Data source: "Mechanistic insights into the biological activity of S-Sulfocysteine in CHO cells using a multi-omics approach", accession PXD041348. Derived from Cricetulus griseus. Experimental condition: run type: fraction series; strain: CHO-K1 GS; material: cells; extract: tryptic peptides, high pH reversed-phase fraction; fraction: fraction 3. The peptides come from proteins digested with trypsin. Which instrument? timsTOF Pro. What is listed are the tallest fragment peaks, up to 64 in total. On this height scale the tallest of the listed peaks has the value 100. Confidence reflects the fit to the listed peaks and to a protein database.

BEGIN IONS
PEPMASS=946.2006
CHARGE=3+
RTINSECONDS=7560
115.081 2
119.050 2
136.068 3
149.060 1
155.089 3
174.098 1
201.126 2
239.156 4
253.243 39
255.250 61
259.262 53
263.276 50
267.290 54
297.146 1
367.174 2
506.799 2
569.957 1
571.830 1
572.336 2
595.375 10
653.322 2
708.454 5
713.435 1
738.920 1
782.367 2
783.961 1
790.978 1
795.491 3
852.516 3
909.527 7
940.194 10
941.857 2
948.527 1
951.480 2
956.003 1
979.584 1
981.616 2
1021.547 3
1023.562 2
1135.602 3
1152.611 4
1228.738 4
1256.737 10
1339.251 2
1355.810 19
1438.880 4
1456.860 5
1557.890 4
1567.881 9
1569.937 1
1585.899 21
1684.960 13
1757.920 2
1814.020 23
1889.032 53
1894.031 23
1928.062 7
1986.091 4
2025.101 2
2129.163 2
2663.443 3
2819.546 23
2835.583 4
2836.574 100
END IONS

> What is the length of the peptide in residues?
It contains 19 residues.

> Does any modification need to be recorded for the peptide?
Yes. Mods: a TMTpro tag on the N-terminus, a TMTpro tag on K1 and a TMTpro tag on K19.

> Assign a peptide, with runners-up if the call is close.
(tmtpro)-K(tmtpro)GADYLVTEVENGGSLGSK(tmtpro) (confidence 99%)

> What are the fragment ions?
572.336 b5++, 595.375 y3, 708.454 y4, 795.491 y5, 852.516 y6, 909.527 y7, 940.194 parent-H2O+++, 956.003 b12-NH3++, 1021.547 b14++, 1023.562 y8, 1135.602 y9-NH3, 1152.611 y9, 1256.737 b6, 1355.810 b7, 1438.880 b8-H2O, 1456.860 b8, 1567.881 b9-H2O, 1585.899 b9, 1684.960 b10, 1814.020 b11, 1928.062 b12, 2025.101 b14-NH3, 2129.163 b15, 2836.574 parent

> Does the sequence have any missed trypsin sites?
The enzyme failed to cut after K1, giving a count of 1.

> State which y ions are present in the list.
y3, y4, y5, y6, y7, y8 and y9.

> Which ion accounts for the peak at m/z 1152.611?
The peak at m/z 1152.611 belongs to y9, i.e. the last 9 residues (ENGGSLGSK), charge 1+.